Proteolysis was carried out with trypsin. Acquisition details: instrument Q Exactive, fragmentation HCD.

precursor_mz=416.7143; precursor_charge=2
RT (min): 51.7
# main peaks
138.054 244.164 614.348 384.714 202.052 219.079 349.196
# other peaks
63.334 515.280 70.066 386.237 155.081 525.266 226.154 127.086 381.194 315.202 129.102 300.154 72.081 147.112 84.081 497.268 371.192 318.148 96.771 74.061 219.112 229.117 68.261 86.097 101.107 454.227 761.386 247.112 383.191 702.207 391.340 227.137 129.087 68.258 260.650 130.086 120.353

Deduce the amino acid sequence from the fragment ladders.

The precursor sits at m/z 416.7143 with charge 2+, so the neutral mass is 831.414 Da.

y ladder as read from the C-terminus, with water plus a proton (19.018) as the base:
y1 147.112: +128.094 = K
y2 244.164: +97.052 = P
y3 315.202: +71.038 = A
y4 386.237: +71.035 = A
y5 515.280: +129.043 = E
y6 614.348: +99.068 = V
y7 761.386: +147.038 = M(+15.99)
MH+ minus the last y ion: 71.04 = A

b series from the N-terminal end, starting value H+ (1.007):
b2 219.079: +218.072 = perhaps A + M(+15.99), or M + S (order unknown)
b3 318.148: +99.069 = V

The peptide matched here is AM[Oxidation]VEAAPK; its mass is calculated as 831.416 Da.

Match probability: 0.99
Fragment matches: {"147.11": "y1", "244.16": "y2", "315.20": "y3", "386.24": "y4", "515.28": "y5", "614.35": "y6", "761.39": "y7", "381.19": "y7²⁺", "219.08": "b2", "318.15": "b3", "129.10": "y1-H2O", "130.09": "y1-NH3", "226.15": "y2-H2O", "227.14": "y2-NH3", "497.27": "y5-H2O", "349.20": "y7-CH4SO²⁺", "155.08": "b2-CH4SO", "383.19": "b4-CH4SO", "454.23": "b5-CH4SO", "525.27": "b6-CH4SO", "384.71": "prec-CH4SO²⁺", "229.12": "VE internal", "247.11": "M[Oxidation]V internal", "300.15": "VEA internal", "371.19": "VEAA internal", "70.07": "P immonium", "72.08": "V immonium", "84.08": "K-NH3 immonium", "101.11": "K immonium"}